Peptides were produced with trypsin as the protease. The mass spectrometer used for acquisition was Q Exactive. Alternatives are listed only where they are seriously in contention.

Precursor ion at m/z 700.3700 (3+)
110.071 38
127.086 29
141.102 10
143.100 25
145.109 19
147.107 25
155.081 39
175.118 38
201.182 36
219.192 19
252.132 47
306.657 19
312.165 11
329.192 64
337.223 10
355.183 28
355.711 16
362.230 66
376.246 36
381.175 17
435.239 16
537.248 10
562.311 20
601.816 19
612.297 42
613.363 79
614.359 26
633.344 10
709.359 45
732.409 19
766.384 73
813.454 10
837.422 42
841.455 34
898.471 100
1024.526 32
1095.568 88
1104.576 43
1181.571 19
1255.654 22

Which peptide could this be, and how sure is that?
[iTRAQ8plex]-GPPGPMGPPGLAGPPGEPGR
Confidence in the match: 99%
Alternatives: none found

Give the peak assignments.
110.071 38 n/a
127.086 29 PG-CO internal
141.102 10 n/a
143.100 25 n/a
145.109 19 n/a
147.107 25 n/a
155.081 39 PG internal
175.118 38 y1
201.182 36 n/a
219.192 19 n/a
252.132 47 PPG internal
306.657 19 y6++
312.165 11 y3-NH3
329.192 64 y3
337.223 10 n/a
355.183 28 y7++
355.711 16 n/a
362.230 66 b1
376.246 36 n/a
381.175 17 PPGE internal
435.239 16 n/a
537.248 10 PPGPMG internal
562.311 20 n/a
601.816 19 n/a
612.297 42 n/a
613.363 79 b4
614.359 26 n/a
633.344 10 n/a
709.359 45 y7
732.409 19 n/a
766.384 73 y8
813.454 10 a6
837.422 42 y9
841.455 34 b6
898.471 100 b7
1024.526 32 n/a
1095.568 88 n/a
1104.576 43 y12
1181.571 19 n/a
1255.654 22 n/a

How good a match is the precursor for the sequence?
theoretical_mz=700.3718; error=-2.6 ppm.

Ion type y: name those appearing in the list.
y1, y3, y6, y7, y8, y9 and y12.